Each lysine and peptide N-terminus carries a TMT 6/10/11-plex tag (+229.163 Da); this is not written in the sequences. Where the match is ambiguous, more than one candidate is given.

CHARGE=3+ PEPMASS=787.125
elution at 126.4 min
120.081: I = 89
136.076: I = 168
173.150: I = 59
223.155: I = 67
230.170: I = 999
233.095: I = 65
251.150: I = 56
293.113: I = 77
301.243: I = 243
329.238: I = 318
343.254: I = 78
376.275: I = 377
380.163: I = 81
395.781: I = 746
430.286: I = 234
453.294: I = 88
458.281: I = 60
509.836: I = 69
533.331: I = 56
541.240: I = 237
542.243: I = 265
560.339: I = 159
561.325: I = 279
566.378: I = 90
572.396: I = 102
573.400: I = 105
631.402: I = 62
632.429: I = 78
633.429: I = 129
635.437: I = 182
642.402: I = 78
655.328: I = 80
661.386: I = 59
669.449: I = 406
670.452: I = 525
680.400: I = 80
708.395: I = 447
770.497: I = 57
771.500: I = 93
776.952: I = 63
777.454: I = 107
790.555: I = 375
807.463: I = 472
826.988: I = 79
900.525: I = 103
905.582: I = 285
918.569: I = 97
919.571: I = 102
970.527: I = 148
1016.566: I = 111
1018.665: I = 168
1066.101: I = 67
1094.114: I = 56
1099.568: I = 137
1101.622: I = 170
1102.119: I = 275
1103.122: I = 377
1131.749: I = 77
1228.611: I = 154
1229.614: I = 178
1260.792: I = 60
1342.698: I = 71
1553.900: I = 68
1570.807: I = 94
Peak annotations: y(1) +K = 376.275; y(3) +GK = 790.555; y(3)(2+) = 395.781; y(4) +D = 905.582; y(4)(2+) = 453.294; y(5) +I = 1018.665; y(5)(2+) = 509.836; y(6) +L = 1131.749; y(6)(2+) = 566.378; y(7) +E = 1260.792; y(9)(2+) +YE = 776.952; b(1) +V = 329.238; b(2) +T = 430.286; b(3) +M = 561.325; b(4) +F = 708.395; b(5) +V = 807.463; b(6) +Y = 970.527; b(7) +E = 1099.568; b(8) +E = 1228.611; a(1) = 301.243; a(3) = 533.331; a(4) = 680.400; internal TM = 233.095; internal YE = 293.113; internal TMF = 380.163; immonium F = 120.081; immonium Y = 136.076; tag ion = 230.170; y(9)(2+) iso1 = 777.454; b(8) iso1 = 1229.614
Assignment: VTMFVYEELIDGKK
Est. probability: 99%
PTMs: only the fixed ones
Molecular formula: C101[13C]12H182N19[15N]3O29S
Calculated mass: 2358.3477 Da
Matched intensity: 59%
Species: Drosophila melanogaster
Measured neutral mass: 2358.353 Da

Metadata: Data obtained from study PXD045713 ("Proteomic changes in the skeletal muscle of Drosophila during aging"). Sample source (organism): Drosophila melanogaster. Sample details: run type: fraction series; strain: w1118; material: thorax (skeletal muscle), male; mixed conditions: age 1 week and 8 weeks; fraction: 6. The proteins underwent trypsin digestion. Instrument = Orbitrap Fusion; fragmentation = HCD.